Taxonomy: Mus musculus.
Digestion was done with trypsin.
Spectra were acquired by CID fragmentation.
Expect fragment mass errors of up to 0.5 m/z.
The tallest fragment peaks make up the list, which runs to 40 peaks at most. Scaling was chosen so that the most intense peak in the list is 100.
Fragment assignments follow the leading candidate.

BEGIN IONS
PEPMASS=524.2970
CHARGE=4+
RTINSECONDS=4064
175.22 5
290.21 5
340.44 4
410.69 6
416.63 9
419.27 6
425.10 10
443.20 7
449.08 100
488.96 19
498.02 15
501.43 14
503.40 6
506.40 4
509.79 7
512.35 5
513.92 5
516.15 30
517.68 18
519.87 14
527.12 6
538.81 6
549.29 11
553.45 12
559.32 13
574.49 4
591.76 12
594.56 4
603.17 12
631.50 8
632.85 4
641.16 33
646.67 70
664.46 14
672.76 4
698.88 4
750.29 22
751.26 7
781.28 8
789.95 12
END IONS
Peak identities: 175.22 = y1+, 419.27 = y3+, 516.15 = y4+, 603.17 = y5+, 750.29 = y6+, 538.81 = y9++, 509.79 = b4++, 672.76 = b7++, 449.08 = b7+++, 789.95 = b9++, 591.76 = b11+++, 498.02 = b8+++ or y4-H2O+, 559.32 = a1+ or b10+++, 519.87 = precursor-H2O++++, 751.26 = y6+ iso1
Top hit: [TMT6plex]-K[TMT6plex]FQRPNDFSPPFR (99%)
Theoretical neutral mass: 2093.1576 Da | Error: +0.6 ppm | Share of listed intensity explained: 48% | Protein: Glutamate receptor ionotropic, NMDA 2B (Grin2b, Q01097) | Taxon: Mus musculus | Residues whose order the peaks leave open: K1-R4, P5-D7